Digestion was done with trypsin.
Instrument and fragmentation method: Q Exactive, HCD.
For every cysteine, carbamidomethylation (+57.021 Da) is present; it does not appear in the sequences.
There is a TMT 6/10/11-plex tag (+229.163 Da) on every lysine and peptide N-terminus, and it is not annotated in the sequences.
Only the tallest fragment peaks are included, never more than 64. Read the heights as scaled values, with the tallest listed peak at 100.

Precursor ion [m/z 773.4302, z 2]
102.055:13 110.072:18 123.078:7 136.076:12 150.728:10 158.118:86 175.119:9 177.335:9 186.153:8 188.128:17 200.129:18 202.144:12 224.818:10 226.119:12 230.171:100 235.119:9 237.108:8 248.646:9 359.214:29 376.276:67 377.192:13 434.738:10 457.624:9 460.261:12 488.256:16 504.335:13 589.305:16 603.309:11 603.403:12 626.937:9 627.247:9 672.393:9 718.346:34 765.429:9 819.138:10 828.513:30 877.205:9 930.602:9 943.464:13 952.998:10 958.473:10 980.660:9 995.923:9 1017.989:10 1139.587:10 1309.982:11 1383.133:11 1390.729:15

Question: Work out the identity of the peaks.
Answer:
- immonium E, 102.055
- intact tag, 230.171
- b1, 359.214
- y1, 376.276
- a2, 460.261
- b2, 488.256
- y2, 504.335
- b3, 589.305
- y3, 603.403
- b4, 718.346
- y5, 828.513
- b6, 943.464

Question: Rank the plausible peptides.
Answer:
#1 EETEPQVQK | 99%

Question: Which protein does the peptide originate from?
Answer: tRNA (guanine(6)-N(2))-methyltransferase THUMP3 (Thumpd3, P97770), residues 220 to 228.